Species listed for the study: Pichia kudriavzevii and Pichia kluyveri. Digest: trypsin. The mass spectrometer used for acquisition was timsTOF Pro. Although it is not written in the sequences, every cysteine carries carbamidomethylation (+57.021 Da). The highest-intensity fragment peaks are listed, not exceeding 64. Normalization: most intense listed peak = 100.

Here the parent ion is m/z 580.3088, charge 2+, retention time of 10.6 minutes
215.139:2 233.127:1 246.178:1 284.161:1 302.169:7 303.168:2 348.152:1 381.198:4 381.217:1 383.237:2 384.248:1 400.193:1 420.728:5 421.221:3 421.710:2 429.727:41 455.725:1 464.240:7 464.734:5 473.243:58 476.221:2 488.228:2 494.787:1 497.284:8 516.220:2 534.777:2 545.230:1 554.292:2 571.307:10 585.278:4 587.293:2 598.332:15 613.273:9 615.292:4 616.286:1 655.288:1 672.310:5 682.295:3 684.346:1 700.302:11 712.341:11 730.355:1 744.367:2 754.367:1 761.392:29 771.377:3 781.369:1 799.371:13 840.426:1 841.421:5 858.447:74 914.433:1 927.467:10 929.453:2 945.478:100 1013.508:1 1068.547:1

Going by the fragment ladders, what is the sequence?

For the precursor at m/z 580.3088 in charge state 2+, the neutral mass is 1158.603 Da.

For the y series, read from the C-terminus and start from water plus a proton (19.018):
y2 246.178: +227.160 = a gap that fits K + V (order open)
y3 383.237: +137.059 = H
y4 497.284: +114.047 = N
y5 598.332: +101.048 = T
y6 761.392: +163.060 = Y
y7 858.447: +97.055 = P
y8 945.478: +87.031 = S
Final y -> MH+: 214.13 = a gap that fits L/I + T (order open)

The b ions, taken from the N-terminus, build up from a proton (1.007):
b2 215.139: +214.132 = a gap that fits L/I + T (order open)
b3 302.169: +87.030 = S
b? 914.433: +612.264 = a gap of unknown composition
b? 1013.508: +99.075 = V
The whole peptide (MH+ - H2O) lies 128.09 above the last b ion, matching K

Partial sequence: (214.132 Da)SPYTNHVK.

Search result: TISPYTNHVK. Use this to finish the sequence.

214.132 = TI (calculated 214.132)
Peptide mass: 1158.603 Da (calculated).

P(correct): 0.99
Fragment ions:
b2: 215.139
y2: 246.178
b3-H2O: 284.161
b3: 302.169
int SPY: 348.152
y6²⁺: 381.198
b4-H2O: 381.217
y3: 383.237
y7-H2O²⁺: 420.728
y7-NH3²⁺: 421.221
y7²⁺: 429.727
y8-H2O²⁺: 464.240
y8-NH3²⁺: 464.734
y8²⁺: 473.243
y4: 497.284
int YTNH: 516.220
prec-H2O²⁺: 571.307
y5: 598.332
int PYTNH: 613.273
int PYTNHV: 712.341
y6-NH3: 744.367
y6: 761.392
y7-H2O: 840.426
y7-NH3: 841.421
y7: 858.447
b8: 914.433
y8-H2O: 927.467
y8: 945.478
b9: 1013.508